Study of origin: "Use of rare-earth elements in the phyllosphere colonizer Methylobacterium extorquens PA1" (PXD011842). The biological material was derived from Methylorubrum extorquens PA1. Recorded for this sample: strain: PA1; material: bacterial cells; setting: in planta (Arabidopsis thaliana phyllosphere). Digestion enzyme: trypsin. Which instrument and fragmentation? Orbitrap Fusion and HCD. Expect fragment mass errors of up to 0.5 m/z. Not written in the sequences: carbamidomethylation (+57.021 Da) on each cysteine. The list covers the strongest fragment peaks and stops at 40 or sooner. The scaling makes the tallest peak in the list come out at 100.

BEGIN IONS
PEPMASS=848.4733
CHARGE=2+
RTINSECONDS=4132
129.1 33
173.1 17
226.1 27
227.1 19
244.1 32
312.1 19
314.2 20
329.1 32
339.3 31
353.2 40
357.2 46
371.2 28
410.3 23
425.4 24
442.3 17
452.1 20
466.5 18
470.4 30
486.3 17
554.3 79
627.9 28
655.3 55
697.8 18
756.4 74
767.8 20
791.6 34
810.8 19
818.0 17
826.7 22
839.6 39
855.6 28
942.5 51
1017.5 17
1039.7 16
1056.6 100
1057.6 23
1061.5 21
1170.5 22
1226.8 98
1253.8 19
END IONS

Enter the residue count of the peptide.
A total of 17 residues.

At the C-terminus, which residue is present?
It is arginine (R).

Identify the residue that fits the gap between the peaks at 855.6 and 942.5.
The spacing comes out at 86.9. That corresponds to serine (S), residue mass 87.0.

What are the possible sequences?
  GVSLLGINSVTTPQGPR 0.99

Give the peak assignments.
{"129.1": "a2", "226.1": "b3-H2O", "244.1": "b3", "312.1": "y3-NH3", "329.1": "y3", "339.3": "b4-H2O", "357.2": "b4", "442.3": "a5", "470.4": "b5", "554.3": "y5", "655.3": "y6", "756.4": "y7", "839.6": "precursor-H2O++", "855.6": "y8", "942.5": "y9", "1056.6": "y10", "1057.6": "y10 M+1", "1226.8": "y12"}

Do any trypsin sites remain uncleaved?
Count: 0.

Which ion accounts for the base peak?
At m/z 1056.6: y10, corresponding to the last 10 residues (NSVTTPQGPR), charge 1+.